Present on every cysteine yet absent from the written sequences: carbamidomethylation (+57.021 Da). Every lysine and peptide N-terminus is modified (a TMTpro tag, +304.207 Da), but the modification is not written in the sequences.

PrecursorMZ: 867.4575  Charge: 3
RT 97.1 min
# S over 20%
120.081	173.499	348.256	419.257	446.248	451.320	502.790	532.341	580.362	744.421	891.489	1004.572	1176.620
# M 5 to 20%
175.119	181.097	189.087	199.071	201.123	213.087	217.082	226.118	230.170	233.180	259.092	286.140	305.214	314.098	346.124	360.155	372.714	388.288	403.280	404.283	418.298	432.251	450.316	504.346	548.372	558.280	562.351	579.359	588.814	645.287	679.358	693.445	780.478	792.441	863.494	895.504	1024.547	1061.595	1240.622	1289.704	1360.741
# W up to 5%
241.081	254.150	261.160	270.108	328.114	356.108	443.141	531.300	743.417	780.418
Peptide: NLPDFLGDLASEEDSIEK
P(correct): 99%
Modified residues: only the fixed ones | Formula: C102[13C]14H184N22[15N]4O40 | Theoretical neutral mass: 2599.3514 Da | Mass error: -0.3 ppm | Explained intensity: 74% | Bond coverage: 15 of 17 | From protein: Hamartin (Tsc1, Q9Z136) | Residues: 458-475
Annotation:
m/z 451.320: y1
m/z 580.362: y2
m/z 693.445: y3
m/z 780.478: y4
m/z 895.504: y5
m/z 1024.547: y6
m/z 1240.622: y8
m/z 419.257: b1
m/z 532.341: b2
m/z 744.421: b4
m/z 891.489: b5
m/z 1004.572: b6
m/z 1061.595: b7
m/z 1176.620: b8
m/z 1289.704: b9
m/z 1360.741: b10
m/z 562.351: y2-H2O
m/z 504.346: a2
m/z 863.494: a5
m/z 189.087: internal-SE-CO
m/z 199.071: internal-SE-H2O
m/z 201.123: internal-SI
m/z 213.087: internal-PD
m/z 217.082: internal-SE
m/z 241.081: internal-EE-H2O
m/z 259.092: internal-EE
m/z 261.160: internal-FL
m/z 286.140: internal-LGD
m/z 328.114: internal-SEE-H2O
m/z 346.124: internal-SEE
m/z 360.155: internal-PDF
m/z 645.287: internal-PDFLGD
m/z 120.081: F immonium
m/z 305.214: intact tag

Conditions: The sample derives from Rattus norvegicus. Sample conditions: material: whole brain. The protease here was trypsin. Instrument: Orbitrap Fusion, HCD.